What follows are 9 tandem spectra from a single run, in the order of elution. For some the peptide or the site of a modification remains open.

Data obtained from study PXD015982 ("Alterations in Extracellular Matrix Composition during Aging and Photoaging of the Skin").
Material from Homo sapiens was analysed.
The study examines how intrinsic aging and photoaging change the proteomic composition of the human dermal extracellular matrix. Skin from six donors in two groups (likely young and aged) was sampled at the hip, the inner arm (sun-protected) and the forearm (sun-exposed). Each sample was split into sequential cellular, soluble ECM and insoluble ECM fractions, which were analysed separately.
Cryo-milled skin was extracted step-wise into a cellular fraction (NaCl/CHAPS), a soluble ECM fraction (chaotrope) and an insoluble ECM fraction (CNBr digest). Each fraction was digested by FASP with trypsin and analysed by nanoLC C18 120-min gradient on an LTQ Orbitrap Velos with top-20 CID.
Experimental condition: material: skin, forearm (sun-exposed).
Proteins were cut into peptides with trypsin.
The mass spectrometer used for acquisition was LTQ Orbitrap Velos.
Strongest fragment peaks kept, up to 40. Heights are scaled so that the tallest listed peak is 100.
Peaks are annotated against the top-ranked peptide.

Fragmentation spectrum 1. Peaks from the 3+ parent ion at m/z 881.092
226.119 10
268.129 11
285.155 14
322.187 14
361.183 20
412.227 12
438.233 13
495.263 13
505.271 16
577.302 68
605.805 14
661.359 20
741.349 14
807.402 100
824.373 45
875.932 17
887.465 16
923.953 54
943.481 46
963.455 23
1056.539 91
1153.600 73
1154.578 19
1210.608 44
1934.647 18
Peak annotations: nothing assigned
Interpretation: none found

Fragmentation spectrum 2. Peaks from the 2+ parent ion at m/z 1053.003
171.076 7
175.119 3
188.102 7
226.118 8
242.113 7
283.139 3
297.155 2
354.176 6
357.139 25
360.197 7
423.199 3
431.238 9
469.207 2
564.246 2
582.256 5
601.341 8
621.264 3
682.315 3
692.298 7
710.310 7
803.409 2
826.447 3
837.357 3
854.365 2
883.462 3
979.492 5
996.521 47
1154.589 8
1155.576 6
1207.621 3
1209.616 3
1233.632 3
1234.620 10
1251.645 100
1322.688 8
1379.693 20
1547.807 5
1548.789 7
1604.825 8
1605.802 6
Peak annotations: 175.12 = y1 +R | 360.20 = y3 +GQ | 431.24 = y4 +A | 601.34 = y6 +GI | 826.45 = y8 +PQ | 883.46 = y9 +G | 996.52 = y10 +P[Oxidation] | 1154.59 = y12 +GT | 1251.65 = y13 +P | 1322.69 = y14 +A | 1379.69 = y15 +G | 1547.81 = y17 +PA | 1604.83 = y18 +G | 854.37 = b11 | 979.49 = y10-17 | 1233.63 = y13-18 | 1234.62 = y13-17 | 171.08 = internal P[Oxidation]G | 226.12 = internal PQ | 242.11 = internal P[Oxidation]GA | 283.14 = internal GPQ | 297.16 = internal PAGA | 357.14 = internal P[Oxidation]GAD
Interpretation: GSP[Oxidation]GADGPAGAPGTP[Oxidation]GPQGIAGQR (0.60)

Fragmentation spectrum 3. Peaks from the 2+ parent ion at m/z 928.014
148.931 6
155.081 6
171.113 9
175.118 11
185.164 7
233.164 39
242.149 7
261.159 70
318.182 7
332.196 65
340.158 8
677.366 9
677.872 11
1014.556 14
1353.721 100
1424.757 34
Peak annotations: 175.12 = y1 +R | 1353.72 = y11 | 677.37 = y11^2 | 1424.76 = y12 +A | 261.16 = b2 +LF | 332.20 = b3 +A | 233.16 = a2 | 171.11 = internal AV | 242.15 = internal AVA | 318.18 = internal FAV | 340.16 = internal PNQ | 677.87 = y11^2 13C
Interpretation: LFAVAPNQNLK[Carbamidomethyl]EQGLR (0.35)

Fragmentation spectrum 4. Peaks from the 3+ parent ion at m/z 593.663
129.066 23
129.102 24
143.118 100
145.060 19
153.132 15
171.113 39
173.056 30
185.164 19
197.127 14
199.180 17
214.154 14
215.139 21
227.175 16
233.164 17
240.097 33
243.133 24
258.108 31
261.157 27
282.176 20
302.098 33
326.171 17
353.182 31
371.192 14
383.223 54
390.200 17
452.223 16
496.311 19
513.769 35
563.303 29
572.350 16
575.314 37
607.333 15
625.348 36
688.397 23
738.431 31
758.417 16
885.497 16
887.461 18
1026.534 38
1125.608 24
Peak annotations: 261.16 = y2 +NK | 390.20 = y3 +E | 575.31 = y4 +K[Carbamidomethyl] | 688.40 = y5 +L | 1026.53 = y9 | 513.77 = y9^2 | 1125.61 = y10 +V | 563.30 = y10^2 | 171.11 = b2 +GL | 129.10 = y1-18 | 143.12 = a2 | 353.18 = internal LEQ-18 | 371.19 = internal LEQ
Interpretation: GLEQLLVGGSHLK[Carbamidomethyl]ENK (0.40)

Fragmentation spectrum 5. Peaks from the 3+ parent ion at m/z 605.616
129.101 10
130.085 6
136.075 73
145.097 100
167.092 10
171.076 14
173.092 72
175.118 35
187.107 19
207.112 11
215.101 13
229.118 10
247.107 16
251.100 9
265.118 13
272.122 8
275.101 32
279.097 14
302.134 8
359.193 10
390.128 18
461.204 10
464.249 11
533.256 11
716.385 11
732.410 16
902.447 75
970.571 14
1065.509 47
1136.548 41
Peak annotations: 175.12 = y1 +R | 716.39 = y5 | 902.45 = y7 +GE | 1065.51 = y8 +Y | 533.26 = y8^2 | 1136.55 = y9 +A | 173.09 = b2 +TA | 302.13 = b3 +E | 145.10 = a2 | 187.11 = internal DV-28 | 215.10 = internal DV | 251.10 = internal YD-28 | 279.10 = internal YD | 136.08 = Imm-Y
Interpretation: TAEYDVAYGESH[Carbamidomethyl]LFR (0.70)

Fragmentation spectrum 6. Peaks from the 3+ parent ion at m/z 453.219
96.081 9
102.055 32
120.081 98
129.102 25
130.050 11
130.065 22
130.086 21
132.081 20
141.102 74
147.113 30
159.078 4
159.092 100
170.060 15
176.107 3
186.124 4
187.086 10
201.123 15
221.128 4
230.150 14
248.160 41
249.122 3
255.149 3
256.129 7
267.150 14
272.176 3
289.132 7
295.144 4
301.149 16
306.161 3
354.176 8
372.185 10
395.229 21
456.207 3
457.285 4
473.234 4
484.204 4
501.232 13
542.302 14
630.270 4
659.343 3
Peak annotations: 147.11 = y1 +K | 248.16 = y2 +T | 395.23 = y3 +F | 542.30 = y4 +F | 301.15 = b2 +K[Carbamidomethyl]D | 372.19 = b3 +A | 501.23 = b4 +E | 630.27 = b5 +E | 129.10 = y1-18 | 130.09 = y1-17 | 230.15 = y2-18 | 354.18 = b3-18 | 484.20 = b4-17 | 473.23 = a4 | 221.13 = internal FT-28 | 249.12 = internal FT | 267.15 = internal FF-28 | 295.14 = internal FF | 102.06 = Imm-E | 120.08 = Imm-F | 159.09 = Imm-W
Interpretation: K[Carbamidomethyl]DAEEWFFTK (0.40) / [Carbamidomethyl]-KDAEEWFFTK (0.35)

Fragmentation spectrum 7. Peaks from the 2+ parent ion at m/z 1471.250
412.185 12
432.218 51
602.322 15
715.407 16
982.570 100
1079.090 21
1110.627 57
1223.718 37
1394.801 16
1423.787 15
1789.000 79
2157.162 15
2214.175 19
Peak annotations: 432.22 = y4 | 602.32 = y6 +GL | 715.41 = y7 +L | 982.57 = y10 +PGI | 1110.63 = y12 +GA | 1223.72 = y13 +L | 1789.00 = y19 | 2157.16 = y23 | 1079.09 = y23^2 | 2214.18 = y24 +G
Interpretation: GPSGEAGTAGPP[Oxidation]GTP[Oxidation]GPQGLLGAPGILGLP[Oxidation]GSR (0.35)

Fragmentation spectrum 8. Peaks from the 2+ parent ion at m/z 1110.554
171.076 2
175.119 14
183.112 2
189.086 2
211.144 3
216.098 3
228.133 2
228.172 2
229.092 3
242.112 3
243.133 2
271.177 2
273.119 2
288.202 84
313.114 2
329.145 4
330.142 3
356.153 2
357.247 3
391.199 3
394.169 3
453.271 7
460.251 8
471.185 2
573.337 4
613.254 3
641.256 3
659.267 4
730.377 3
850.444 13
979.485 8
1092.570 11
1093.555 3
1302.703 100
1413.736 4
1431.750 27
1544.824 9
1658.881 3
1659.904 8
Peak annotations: 175.12 = y1 +R | 288.20 = y2 +L | 460.25 = y4 +GD | 573.34 = y5 +I | 850.44 = y7 +NY | 979.49 = y8 +E | 1092.57 = y9 +L | 1302.70 = y11 +PL | 1431.75 = y12 +E | 1544.82 = y13 +L | 1658.88 = y14 +N | 189.09 = b2 +TS | 271.18 = y2-17 | 1413.74 = y12-18 | 171.08 = b2-18 | 329.15 = b4-18 | 659.27 = b7-17 | 211.14 = internal PL | 216.10 = internal TN | 228.13 = internal NL | 229.09 = internal NN | 243.13 = internal LE | 273.12 = internal GTN | 330.14 = internal TNN | 391.20 = internal NYI | 453.27 = internal LEPL | 730.38 = internal PLLENY
Interpretation: TSTGTNNLEPLLENYIGDLR (0.90)
Mods: none
Protein: Keratin, type II cytoskeletal 1b (KRT77, Q7Z794)
Specificity: one end was not made by the enzyme

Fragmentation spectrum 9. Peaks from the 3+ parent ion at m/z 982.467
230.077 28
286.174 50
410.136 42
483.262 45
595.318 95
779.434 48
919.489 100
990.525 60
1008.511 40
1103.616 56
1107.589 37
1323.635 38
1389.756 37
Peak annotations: 595.32 = y5 | 779.43 = y7 +AL | 1008.51 = y9 +ND | 1107.59 = y10 +V | 1323.64 = y12 +TD | 286.17 = b3 +TAL | 230.08 = internal ND | 410.14 = internal M[Oxidation]DF
Interpretation: TALASAVDAM[Oxidation]DFINDATDVNDALGYVTR (0.60)